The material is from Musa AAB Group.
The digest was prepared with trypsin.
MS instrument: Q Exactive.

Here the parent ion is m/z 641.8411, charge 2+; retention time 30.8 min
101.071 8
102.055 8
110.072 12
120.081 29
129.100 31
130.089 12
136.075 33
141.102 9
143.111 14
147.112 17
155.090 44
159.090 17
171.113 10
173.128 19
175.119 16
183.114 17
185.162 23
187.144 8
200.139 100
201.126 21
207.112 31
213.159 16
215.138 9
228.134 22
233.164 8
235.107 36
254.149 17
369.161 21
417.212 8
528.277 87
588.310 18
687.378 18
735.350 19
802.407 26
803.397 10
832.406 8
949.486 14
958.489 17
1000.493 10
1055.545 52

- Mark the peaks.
  200.139 a2, 528.277 y10^2, 1055.545 y10, 802.407 y7, 228.134 b2, 687.378 y6, 588.310 y5, 254.149 internal PGV, 958.489 y9, 175.119 y1, 102.055 Imm-E

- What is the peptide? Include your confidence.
  NIPGVDVANVER (prob. 0.99)

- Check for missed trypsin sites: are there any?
  The peptide contains none.

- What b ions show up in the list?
  b2.